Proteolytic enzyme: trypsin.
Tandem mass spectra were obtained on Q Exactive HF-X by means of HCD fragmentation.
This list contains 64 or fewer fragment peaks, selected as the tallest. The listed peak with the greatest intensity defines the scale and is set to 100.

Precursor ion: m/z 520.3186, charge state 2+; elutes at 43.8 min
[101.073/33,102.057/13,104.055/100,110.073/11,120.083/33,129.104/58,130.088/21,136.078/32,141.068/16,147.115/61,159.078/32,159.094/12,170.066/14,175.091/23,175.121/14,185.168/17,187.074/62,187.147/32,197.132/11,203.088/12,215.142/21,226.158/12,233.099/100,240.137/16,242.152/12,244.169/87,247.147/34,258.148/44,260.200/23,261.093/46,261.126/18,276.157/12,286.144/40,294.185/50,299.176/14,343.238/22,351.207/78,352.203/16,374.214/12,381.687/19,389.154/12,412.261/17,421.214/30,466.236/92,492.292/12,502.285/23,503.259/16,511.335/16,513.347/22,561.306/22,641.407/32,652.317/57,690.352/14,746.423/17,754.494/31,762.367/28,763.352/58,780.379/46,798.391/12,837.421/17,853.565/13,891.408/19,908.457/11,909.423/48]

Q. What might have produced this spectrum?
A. GEVLQAVVPK
Match probability: 99%
Alternative assignments: none in contention

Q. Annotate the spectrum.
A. 101.073 Imm-Q | 102.057 Imm-E | 129.104 y(1)-H2O | 130.088 y(1)-NH3 | 147.115 y(1) | 159.078 a(2) | 187.074 b(2) | 226.158 y(2)-H2O | 244.169 y(2) | 258.148 a(3) | 286.144 b(3) | 299.176 int QAV | 343.238 y(3) | 412.261 int VLQA | 513.347 y(5) | 641.407 y(6) | 754.494 y(7) | 853.565 y(8)